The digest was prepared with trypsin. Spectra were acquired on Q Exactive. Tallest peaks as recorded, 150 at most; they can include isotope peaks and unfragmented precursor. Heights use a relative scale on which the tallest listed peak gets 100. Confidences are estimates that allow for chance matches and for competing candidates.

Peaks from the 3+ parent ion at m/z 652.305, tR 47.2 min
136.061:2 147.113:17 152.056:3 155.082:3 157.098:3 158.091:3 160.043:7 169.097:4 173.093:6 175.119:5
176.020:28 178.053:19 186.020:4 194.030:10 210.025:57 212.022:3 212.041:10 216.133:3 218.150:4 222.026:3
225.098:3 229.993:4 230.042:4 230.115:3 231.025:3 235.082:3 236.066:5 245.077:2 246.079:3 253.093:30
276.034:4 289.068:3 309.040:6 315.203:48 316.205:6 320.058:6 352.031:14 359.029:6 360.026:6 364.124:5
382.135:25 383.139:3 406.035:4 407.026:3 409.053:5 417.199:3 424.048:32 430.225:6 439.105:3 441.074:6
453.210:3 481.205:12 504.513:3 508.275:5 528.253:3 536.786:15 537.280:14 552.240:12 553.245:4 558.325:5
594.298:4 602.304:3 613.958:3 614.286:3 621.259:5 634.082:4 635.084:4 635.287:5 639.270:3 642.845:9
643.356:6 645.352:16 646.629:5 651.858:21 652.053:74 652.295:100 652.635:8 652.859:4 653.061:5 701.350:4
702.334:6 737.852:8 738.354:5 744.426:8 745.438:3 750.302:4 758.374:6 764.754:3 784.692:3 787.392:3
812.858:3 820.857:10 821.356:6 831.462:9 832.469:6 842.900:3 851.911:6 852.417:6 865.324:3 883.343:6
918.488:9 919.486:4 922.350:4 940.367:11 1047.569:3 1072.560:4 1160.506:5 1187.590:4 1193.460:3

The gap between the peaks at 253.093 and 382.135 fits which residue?
gap=129.042; residue=glutamate (E); residue mass=129.043

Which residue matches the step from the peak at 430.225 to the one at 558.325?
They sit 128.100 apart, and that matches lysine (K) (residue mass 128.095).

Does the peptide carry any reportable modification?
No reportable modification.

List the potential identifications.
DHEVASEDGPSSVSKDPAK
Estimated probability: 0.99
Other possibilities: n/a

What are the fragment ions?
y1 (147.11); int GP (155.08); int PA (169.10); int SK (216.13); y2 (218.15); a2 (225.10); b2-18 (235.08); int ED (245.08); b2 (253.09); y3 (315.20); y3 M+1 (316.21); b3-18 (364.12); b3 (382.14); b3 M+1 (383.14); y4 (430.23); a4 (453.21); b4 (481.21); y10(2+) (508.28); y11(2+) (536.79); b5 (552.24); b5 M+1 (553.25); y5 (558.33); y12(2+) (594.30); y18(3+) (613.96); b6-18 (621.26); b6 (639.27); y6 (645.35); precursor-17(3+) (646.63); y14(2+) (702.33); y15(2+) (737.85); y15(2+) M+1 (738.35); y7 (744.43); b7-18 (750.30); y16(2+) (787.39); b16(2+) (820.86); b16(2+) M+1 (821.36); y8 (831.46); y8 M+1 (832.47); y17-18(2+) (842.90); y17(2+) (851.91); y17(2+) M+1 (852.42); b8-18 (865.32); b8 (883.34); y9 (918.49); y9 M+1 (919.49); b9-18 (922.35); b9 (940.37); y11 (1072.56); y12 (1187.59); b12-18 (1193.46)